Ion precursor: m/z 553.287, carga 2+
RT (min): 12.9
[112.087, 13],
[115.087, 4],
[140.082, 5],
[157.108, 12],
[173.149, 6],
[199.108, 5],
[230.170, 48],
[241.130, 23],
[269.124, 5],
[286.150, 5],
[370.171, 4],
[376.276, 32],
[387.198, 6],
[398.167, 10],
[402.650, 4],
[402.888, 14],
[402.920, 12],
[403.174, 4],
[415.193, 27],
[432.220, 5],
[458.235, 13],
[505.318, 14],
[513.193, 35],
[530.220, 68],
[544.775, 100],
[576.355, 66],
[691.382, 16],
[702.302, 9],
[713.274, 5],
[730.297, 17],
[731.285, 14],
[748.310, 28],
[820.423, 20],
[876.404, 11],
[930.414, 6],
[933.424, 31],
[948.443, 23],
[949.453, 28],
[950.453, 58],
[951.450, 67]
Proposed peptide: REEDAEK[TMT6plex] (prob. 99%)
PTMs: a TMT 6/10/11-plex tag on K7
Elemental formula: C42[13C]4H77N12[15N]O18
Share of listed intensity explained: 57%
Cleavages seen: 5 of 6
From protein: U2 small nuclear RNA auxiliary factor 1 (U2af1, A0A8I5ZV21)
Organism: Rattus norvegicus
Peak identities:
112.087 imm R-NH3
230.170 tag ion
269.124 b2-NH3
286.150 b2
376.276 y1
387.198 a3
398.167 b3-NH3
415.193 b3
505.318 y2
513.193 b4-NH3
530.220 b4
544.775 precursor-NH3++
576.355 y3
691.382 y4
702.302 a6
713.274 b6-NH3
730.297 b6
820.423 y5

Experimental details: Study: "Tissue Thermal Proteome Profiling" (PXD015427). Source organism: Rattus norvegicus. Digestion protease: trypsin. Peptides were fragmented with HCD and the spectra were recorded on Q Exactive.